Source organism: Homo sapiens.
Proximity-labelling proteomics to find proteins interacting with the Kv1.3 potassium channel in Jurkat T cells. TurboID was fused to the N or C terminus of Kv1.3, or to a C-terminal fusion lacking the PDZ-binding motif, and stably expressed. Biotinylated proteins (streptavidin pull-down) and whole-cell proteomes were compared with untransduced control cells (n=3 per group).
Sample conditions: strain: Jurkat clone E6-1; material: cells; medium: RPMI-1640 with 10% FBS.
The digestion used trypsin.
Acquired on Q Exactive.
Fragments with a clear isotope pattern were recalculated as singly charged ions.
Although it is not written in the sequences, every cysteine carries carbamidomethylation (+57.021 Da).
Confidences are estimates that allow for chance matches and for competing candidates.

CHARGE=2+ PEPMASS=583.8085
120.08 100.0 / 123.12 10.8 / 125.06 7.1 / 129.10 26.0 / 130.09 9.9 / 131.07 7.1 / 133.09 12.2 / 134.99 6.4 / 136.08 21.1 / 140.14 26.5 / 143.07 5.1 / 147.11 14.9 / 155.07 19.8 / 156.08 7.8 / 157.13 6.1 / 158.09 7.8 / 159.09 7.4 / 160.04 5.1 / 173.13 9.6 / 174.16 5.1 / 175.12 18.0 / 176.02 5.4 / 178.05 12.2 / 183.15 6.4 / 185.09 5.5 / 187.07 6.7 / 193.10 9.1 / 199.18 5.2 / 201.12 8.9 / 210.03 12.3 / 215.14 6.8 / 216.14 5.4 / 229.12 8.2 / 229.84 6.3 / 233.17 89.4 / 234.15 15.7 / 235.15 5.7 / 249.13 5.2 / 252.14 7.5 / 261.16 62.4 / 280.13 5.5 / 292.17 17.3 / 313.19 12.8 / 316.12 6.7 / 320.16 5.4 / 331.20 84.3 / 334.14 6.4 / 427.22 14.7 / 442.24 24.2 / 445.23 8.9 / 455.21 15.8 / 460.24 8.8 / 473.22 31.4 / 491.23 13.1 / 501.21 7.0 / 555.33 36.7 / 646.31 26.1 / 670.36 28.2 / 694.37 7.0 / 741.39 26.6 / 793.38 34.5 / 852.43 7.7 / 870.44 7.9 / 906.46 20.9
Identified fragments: y1 +K = 147.11; y2 +S = 234.15; y3 +P = 331.20; y4 +E = 460.24; y6 +GE = 646.31; y7 +F = 793.38; y8 +L = 906.46; b2 +LF = 261.16; y1-H2O = 129.10; y1-NH3 = 130.09; y2-H2O = 216.14; y3-H2O = 313.19; y8-NH3++ = 445.23; a2 = 233.17; int. PS = 185.09; int. GE = 187.07; int. GEE = 316.12; int. FGE = 334.14; Imm-F = 120.08
Matches:
1) LFLFGEEPSK - very strong, 99%
PTMs: none
Molecular formula: C56H83N11O16
Error: +0.4 ppm
Explained intensity: 51%
Backbone bonds with an ion: 7 of 9
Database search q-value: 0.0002
Species: Homo sapiens
Residues the ladder does not order: L1-F2, G5-E6